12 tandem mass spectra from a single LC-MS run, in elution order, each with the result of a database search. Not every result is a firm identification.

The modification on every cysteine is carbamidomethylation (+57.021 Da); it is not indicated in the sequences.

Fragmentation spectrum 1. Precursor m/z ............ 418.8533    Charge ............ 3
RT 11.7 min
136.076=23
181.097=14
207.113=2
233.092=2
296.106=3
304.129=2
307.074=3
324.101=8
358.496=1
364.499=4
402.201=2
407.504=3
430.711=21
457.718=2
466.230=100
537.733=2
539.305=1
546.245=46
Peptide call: YCAGSCPRGAR
Chance of being right: 0.90
Runners-up: none close
Calculated mass: 1253.5394 Da
Precursor error: -1.0 ppm
Matched intensity: 89%
Peak assignments: 136.076 Imm-Y, 296.106 a2, 324.101 b2, 364.499 y10 3+, 402.201 y7 2+, 430.711 y8 2+, 457.718 y9-NH3 2+, 466.230 y9 2+, 537.733 y10-NH3 2+, 539.305 y5-NH3, 546.245 y10 2+

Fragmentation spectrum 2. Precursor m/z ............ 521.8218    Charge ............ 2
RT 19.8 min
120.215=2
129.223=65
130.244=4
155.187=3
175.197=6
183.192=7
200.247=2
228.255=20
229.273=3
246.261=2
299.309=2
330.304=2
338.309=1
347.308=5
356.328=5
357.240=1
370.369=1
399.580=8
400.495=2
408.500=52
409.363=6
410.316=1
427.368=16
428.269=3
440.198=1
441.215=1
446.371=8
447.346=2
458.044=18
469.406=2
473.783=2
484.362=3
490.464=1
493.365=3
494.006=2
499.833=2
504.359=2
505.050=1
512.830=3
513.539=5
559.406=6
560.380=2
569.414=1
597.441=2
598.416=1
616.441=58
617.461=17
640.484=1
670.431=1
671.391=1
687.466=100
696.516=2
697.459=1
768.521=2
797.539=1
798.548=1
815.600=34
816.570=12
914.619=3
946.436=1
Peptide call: GAVKAGLVTAR
Chance of being right: 0.60
Runners-up: none close
Peak assignments: 428.269 y4-H2O

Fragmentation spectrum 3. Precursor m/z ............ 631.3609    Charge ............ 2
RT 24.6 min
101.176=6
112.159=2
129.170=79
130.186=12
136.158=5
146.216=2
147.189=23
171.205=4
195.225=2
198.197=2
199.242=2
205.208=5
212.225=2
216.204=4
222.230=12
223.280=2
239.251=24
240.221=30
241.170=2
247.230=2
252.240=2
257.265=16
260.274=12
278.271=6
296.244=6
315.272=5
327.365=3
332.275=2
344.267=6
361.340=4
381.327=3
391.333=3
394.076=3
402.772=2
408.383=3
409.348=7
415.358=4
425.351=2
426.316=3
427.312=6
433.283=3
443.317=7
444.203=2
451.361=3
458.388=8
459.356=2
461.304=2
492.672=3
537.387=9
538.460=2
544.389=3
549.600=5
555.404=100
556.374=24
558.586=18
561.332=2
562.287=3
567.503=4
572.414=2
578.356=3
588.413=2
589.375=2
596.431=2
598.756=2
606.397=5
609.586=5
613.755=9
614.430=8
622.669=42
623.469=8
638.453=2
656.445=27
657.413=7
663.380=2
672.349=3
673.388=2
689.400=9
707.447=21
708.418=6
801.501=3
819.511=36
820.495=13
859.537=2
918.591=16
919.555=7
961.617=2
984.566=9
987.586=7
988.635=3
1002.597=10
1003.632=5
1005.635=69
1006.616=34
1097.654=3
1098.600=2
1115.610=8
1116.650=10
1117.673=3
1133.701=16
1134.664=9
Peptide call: KQSVYTPPTIK
Chance of being right: 0.60
Runners-up: none close
Peak assignments: 1098.600 b10-NH3, 1115.610 b10

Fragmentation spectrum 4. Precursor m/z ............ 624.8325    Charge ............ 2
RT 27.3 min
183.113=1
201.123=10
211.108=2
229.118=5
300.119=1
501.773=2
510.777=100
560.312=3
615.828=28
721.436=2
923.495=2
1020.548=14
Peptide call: EVPSDTRLGFK
Chance of being right: 0.90
Runners-up: none close
Calculated mass: 1247.6510 Da
Precursor error: -0.4 ppm
Matched intensity: 99%
Peak assignments: 201.123 a2, 211.108 b2-H2O, 229.118 b2, 300.119 int PSD, 501.773 y9-H2O 2+, 510.777 y9 2+, 560.312 y10 2+, 615.828 precursor-H2O 2+, 721.436 y6, 923.495 y8, 1020.548 y9

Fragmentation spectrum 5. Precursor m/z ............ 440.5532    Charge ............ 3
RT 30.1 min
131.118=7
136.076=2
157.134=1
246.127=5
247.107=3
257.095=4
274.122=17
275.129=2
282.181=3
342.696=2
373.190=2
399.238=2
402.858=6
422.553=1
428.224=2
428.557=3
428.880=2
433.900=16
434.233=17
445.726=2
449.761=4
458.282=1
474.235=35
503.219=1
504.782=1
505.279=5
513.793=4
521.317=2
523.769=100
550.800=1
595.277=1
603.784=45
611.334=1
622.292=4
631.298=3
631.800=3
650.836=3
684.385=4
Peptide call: LCVGCGWVRGR
Chance of being right: 0.90
Runners-up: none close
Calculated mass: 1318.6387 Da
Precursor error: -0.7 ppm
Matched intensity: 67%
Peak assignments: 246.127 a2, 274.122 b2, 373.190 b3, 402.858 y10 3+, 445.726 y7 2+, 474.235 y8 2+, 523.769 y9 2+, 595.277 y10-NH3 2+, 603.784 y10 2+

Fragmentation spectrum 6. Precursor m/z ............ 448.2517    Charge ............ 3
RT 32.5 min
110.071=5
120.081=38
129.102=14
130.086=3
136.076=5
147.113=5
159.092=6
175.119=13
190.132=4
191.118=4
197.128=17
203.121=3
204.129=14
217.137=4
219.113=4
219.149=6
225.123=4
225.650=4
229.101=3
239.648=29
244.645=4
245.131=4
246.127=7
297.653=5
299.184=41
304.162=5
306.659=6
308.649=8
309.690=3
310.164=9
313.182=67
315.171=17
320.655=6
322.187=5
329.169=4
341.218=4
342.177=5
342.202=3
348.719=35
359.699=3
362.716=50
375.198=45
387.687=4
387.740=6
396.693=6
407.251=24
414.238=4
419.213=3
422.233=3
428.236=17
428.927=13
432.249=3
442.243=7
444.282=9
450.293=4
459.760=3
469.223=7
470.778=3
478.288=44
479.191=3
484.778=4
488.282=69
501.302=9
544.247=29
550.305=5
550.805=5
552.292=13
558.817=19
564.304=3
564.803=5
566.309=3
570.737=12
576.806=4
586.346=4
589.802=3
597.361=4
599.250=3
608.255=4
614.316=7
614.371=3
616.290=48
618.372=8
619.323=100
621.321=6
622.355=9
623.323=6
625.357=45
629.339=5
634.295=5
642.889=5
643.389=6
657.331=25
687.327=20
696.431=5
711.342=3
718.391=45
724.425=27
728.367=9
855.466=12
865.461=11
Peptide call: RIHAFVMLAER
Chance of being right: 0.99
Runners-up: none close
Calculated mass: 1341.7340 Da
Precursor error: -0.5 ppm
Matched intensity: 56%
Peak assignments: 110.071 Imm-H, 120.081 Imm-F, 175.119 y1, 191.118 int AF-CO, 204.129 b3 2+, 217.137 int ML-CO, 219.113 int AF, 239.648 b4 2+, 244.645 y4 2+, 245.131 int ML, 304.162 y2, 310.164 y5 2+, 313.182 b5 2+, 322.187 int IHA, 359.699 y6 2+, 362.716 b6 2+, 375.198 y3, 407.251 b3, 428.236 b7 2+, 442.243 precursor-H2O 3+, 450.293 a4, 478.288 b4, 484.778 b8 2+, 488.282 y4, 597.361 a5, 619.323 y5, 625.357 b5, 696.431 a6, 718.391 y6, 724.425 b6, 855.466 b7, 865.461 y7

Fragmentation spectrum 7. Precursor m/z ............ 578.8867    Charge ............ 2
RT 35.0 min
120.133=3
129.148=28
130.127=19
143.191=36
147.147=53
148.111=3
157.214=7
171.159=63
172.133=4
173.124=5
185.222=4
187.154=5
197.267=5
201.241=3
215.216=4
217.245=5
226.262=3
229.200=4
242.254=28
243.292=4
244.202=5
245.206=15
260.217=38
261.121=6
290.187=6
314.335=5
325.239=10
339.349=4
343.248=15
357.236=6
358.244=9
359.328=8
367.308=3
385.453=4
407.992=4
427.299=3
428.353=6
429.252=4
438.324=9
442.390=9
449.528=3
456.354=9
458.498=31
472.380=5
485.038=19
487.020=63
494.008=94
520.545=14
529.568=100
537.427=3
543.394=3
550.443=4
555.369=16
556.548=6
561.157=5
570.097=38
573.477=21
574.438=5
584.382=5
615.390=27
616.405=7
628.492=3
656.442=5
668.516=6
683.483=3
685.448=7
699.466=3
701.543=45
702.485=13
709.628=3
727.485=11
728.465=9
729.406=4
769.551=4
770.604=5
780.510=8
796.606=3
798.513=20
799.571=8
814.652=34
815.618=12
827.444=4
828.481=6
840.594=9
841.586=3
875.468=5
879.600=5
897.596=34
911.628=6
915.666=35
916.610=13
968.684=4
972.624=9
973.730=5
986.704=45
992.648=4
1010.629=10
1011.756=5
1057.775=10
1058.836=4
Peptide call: VAATLKTLVLK
Chance of being right: 0.60
Runners-up: none close
Peak assignments: 584.382 b6, 683.483 y6-H2O, 780.510 b8-H2O, 798.513 b8, 897.596 y8-H2O, 992.648 b10-H2O

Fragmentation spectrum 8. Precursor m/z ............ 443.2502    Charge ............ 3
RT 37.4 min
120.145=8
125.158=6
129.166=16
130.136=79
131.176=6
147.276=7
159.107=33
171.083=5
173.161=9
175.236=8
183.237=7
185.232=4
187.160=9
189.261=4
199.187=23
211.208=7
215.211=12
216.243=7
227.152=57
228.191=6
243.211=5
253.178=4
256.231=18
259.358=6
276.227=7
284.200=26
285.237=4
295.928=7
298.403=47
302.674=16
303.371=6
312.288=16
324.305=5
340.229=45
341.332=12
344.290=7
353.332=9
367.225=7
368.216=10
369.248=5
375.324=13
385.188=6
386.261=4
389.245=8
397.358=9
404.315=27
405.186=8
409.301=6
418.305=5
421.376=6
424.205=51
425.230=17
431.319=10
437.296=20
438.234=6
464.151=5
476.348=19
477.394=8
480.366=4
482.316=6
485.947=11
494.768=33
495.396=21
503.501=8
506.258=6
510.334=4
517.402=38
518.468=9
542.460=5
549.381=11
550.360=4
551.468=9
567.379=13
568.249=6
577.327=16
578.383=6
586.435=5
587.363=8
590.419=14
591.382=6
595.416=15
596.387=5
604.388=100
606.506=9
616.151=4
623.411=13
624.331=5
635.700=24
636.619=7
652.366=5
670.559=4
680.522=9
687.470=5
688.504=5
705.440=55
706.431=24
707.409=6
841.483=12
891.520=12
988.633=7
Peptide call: PEIPWTSLTRK
Chance of being right: 0.60
Runners-up: none close
Peak assignments: 587.363 y5-NH3, 604.388 y5, 891.520 y7

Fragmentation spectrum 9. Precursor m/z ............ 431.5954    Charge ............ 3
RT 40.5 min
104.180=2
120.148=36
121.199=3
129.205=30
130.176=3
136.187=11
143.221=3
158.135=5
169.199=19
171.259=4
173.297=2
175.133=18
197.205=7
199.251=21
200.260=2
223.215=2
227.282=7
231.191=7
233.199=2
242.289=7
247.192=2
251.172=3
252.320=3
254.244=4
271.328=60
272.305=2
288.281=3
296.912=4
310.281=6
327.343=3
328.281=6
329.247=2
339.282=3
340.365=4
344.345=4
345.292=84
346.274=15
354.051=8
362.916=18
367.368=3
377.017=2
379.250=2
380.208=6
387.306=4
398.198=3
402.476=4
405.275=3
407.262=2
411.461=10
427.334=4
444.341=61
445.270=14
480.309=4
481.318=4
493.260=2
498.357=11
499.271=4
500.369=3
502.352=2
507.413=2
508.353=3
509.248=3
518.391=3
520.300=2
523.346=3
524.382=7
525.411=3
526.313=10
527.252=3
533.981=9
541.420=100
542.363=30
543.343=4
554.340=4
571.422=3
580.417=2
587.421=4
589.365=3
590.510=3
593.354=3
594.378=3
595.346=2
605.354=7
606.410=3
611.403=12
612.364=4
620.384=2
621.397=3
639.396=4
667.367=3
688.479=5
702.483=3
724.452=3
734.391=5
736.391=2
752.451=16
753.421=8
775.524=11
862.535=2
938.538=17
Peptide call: ILKYSFPVGLR
Chance of being right: 0.60
Runners-up: none close
Peak assignments: 605.354 b5

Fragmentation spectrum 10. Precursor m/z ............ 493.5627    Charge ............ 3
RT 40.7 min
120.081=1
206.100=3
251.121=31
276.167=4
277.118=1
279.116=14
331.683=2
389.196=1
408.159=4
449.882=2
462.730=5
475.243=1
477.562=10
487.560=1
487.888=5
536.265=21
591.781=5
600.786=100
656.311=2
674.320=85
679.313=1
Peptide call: MFEFFDRTETR
Chance of being right: 0.99
Runners-up: none close
Calculated mass: 1477.6660 Da
Precursor error: +0.2 ppm
Matched intensity: 94%
Peak assignments: 120.081 Imm-F, 251.121 a2, 276.167 y2, 277.118 int FE, 279.116 b2, 331.683 y5 2+, 389.196 y6 2+, 408.159 b3, 449.882 y10 3+, 462.730 y7 2+, 487.560 precursor-H2O 3+, 487.888 precursor-NH3 3+, 536.265 y8 2+, 591.781 y9-H2O 2+, 600.786 y9 2+, 674.320 y10 2+

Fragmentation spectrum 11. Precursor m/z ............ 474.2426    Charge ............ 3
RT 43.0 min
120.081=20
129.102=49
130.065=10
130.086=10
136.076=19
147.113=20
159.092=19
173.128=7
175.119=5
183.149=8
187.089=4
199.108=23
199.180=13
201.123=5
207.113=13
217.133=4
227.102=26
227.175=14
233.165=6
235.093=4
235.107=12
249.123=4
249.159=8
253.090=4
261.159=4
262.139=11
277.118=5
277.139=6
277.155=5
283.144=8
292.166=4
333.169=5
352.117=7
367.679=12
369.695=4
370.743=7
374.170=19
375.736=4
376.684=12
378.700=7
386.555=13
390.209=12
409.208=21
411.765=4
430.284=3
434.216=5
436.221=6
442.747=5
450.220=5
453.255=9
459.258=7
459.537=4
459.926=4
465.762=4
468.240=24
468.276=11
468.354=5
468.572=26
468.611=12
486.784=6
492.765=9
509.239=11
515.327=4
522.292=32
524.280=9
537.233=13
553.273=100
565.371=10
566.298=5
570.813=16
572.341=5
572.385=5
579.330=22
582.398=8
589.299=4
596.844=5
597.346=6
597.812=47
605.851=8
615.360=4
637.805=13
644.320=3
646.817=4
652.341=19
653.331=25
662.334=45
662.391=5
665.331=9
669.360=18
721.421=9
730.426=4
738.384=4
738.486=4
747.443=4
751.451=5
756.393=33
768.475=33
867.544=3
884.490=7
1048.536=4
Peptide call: PEFYKSFLFDK
Chance of being right: 0.99
Runners-up: none close
Calculated mass: 1419.7075 Da
Precursor error: -1.0 ppm
Matched intensity: 54%
Peak assignments: 120.081 Imm-F, 129.102 y1-H2O, 130.086 y1-NH3, 136.076 Imm-Y, 147.113 y1, 199.108 a2, 207.113 int SF-CO, 227.102 b2, 233.165 int FL-CO, 235.107 int SF, 249.123 int EF-CO, 261.159 int FL, 262.139 y2, 277.118 int EF, 292.166 int YK, 333.169 b5 2+, 367.679 b6-H2O 2+, 369.695 y6-H2O 2+, 374.170 b3, 376.684 b6 2+, 378.700 y6 2+, 409.208 y3, 442.747 y7 2+, 450.220 b7 2+, 468.240 precursor-H2O 3+, 468.572 precursor-NH3 3+, 509.239 a4, 522.292 y4, 524.280 y8 2+, 537.233 b4, 589.299 y9-NH3 2+, 597.812 y9 2+, 637.805 b10 2+, 653.331 y10-H2O 2+, 662.334 y10 2+, 665.331 b5, 669.360 y5, 738.384 y6-H2O, 756.393 y6, 884.490 y7

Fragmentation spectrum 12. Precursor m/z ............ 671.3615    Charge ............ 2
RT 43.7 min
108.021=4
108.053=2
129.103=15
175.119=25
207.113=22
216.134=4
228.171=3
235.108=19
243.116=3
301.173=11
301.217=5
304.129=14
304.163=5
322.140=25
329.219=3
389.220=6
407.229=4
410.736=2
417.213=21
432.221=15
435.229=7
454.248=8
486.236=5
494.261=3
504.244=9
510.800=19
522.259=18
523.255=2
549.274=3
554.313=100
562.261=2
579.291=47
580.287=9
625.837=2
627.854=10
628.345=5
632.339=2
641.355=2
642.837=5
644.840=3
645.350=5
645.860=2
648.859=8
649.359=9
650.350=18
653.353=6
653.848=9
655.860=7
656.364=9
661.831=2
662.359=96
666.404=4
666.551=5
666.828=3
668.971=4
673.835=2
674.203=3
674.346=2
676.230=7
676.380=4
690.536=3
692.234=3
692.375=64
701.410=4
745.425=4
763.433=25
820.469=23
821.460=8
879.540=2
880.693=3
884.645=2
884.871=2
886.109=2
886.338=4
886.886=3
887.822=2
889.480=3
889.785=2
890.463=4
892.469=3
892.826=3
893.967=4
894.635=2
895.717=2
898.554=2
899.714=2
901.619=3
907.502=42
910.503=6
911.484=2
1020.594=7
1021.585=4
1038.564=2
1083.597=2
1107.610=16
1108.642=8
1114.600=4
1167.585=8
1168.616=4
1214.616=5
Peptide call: SFSLSKIFQER
Chance of being right: 0.99
Runners-up: none close
Calculated mass: 1340.7089 Da
Precursor error: -0.3 ppm
Matched intensity: 72%
Peak assignments: 175.119 y1, 207.113 a2, 216.134 int SK, 235.108 b2, 304.129 b3-H2O, 304.163 y2, 322.140 b3, 329.219 int LSK, 389.220 int IFQ, 407.229 a4, 410.736 y6 2+, 417.213 b4-H2O, 432.221 y3, 435.229 b4, 454.248 y7 2+, 494.261 a5, 504.244 b5-H2O, 510.800 y8 2+, 522.259 b5, 554.313 y9 2+, 562.261 y4-NH3, 579.291 y4, 627.854 y10 2+, 632.339 b6-H2O, 650.350 b6, 662.359 precursor-H2O 2+, 692.375 y5, 745.425 b7-H2O, 763.433 b7, 820.469 y6, 889.480 y7-H2O, 890.463 y7-NH3, 907.502 y7, 910.503 b8, 1020.594 y8, 1038.564 b9, 1107.610 y9

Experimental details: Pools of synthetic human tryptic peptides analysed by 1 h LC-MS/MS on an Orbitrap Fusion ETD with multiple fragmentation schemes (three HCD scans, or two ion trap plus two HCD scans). Experimental condition: run type: standard. The experiment used HCD for fragmentation. Origin: chemical peptide synthesis.